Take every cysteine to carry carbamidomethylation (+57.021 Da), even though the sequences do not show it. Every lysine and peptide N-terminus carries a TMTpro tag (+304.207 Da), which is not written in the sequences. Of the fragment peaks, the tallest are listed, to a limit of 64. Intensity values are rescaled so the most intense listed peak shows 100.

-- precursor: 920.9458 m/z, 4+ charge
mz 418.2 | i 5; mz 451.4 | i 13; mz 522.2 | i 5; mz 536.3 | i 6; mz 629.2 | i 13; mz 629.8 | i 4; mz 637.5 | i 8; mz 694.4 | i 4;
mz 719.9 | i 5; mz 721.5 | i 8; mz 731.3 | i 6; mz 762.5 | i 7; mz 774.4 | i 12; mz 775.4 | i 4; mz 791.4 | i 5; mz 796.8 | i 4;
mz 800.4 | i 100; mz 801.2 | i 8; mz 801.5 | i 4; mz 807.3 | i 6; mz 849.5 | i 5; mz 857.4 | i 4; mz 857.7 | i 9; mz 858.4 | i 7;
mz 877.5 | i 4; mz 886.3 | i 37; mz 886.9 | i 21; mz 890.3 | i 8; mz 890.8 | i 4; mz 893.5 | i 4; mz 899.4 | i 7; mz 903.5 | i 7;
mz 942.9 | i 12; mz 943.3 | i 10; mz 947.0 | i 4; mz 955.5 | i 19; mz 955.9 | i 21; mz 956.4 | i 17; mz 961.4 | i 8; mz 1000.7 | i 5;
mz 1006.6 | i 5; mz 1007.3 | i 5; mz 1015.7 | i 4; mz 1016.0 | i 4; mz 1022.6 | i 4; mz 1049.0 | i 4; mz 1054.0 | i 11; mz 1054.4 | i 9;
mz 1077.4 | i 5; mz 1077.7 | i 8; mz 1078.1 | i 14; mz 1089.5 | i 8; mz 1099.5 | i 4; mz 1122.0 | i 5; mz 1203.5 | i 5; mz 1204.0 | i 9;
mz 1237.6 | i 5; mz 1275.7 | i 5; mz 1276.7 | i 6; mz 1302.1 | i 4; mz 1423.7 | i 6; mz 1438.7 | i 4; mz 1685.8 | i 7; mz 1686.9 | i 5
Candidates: {"NQLAGEATWYETQLGDPDSGRDDGYDAK": "secure"}
Precursor mass error: +0.5 ppm | Backbone bonds with an ion: 13 of 27 | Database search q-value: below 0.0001 | Residues whose order the peaks leave open: N1-A4, G5-T8, E11-T12, G15-D18, S19-D23
Peak assignments: 800.4: y4, 886.3: y14 2+, 955.9: b14 2+, 451.4: y1, 629.2: y15 3+, 942.9: y15 2+, 1204.0: y19 2+, 637.5: y3, 1089.5: b8, 731.3: b4, 1275.7: b9, 1122.0: y18 2+, 522.2: y2, 1007.3: y16 2+, 694.4: y10 2+, 857.4: y5

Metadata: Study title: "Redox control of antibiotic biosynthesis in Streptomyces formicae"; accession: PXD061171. The material is from Streptomyces formicae. Recorded for this sample: material: whole-cell biomass; medium: SFM agar; time: 5 days growth. The protein sample was treated with trypsin for digestion. Fragment spectra were generated by CID and measured on Orbitrap Eclipse. Low-resolution MS/MS; allow 0.5 m/z on fragment masses.